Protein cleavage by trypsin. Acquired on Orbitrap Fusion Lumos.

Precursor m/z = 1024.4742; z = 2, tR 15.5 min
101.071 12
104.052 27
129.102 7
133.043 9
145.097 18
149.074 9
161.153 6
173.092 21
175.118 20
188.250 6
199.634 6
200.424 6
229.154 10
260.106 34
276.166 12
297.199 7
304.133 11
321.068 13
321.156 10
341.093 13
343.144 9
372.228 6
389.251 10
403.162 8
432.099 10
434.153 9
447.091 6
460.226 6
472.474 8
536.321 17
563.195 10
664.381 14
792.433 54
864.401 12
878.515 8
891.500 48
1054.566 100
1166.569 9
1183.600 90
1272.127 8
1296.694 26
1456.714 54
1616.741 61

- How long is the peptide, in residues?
  Peptide length = 16 residues.

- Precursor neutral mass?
  A neutral mass of 2046.934 Da follows from (m/z − 1.00728) × 2.

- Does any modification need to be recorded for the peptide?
  Yes, namely carbamidomethylation on C5 and carbamidomethylation on C6.

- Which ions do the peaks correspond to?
  101.071: imm. Q
104.052: imm. M
133.043: imm. C(cam)
145.097: a2
173.092: b2
175.118: y1
260.106: internal MQ
276.166: y2
304.133: b3
321.068: internal C[+57.0215]C[+57.0215]
372.228: y3-NH3
389.251: y3
403.162: internal C[+57.0215]LE
434.153: internal C[+57.0215]C[+57.0215]L
536.321: y4
563.195: internal C[+57.0215]C[+57.0215]LE
664.381: y5
792.433: y6
864.401: y13-NH3^2+
891.500: y7
1054.566: y8
1166.569: y9-NH3
1183.600: y9
1296.694: y10
1456.714: y11
1616.741: y12

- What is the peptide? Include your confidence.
  TAMQC[+57.0215]C[+57.0215]LEYVQQFLTR
Match confidence: 0.99

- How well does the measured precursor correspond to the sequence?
  Calculation gives m/z 1024.4735, hence an error of +0.6 ppm.

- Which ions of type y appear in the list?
  y1, y2, y3, y4, y5, y6, y7, y8, y9, y10, y11 and y12.

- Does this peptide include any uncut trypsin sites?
  None.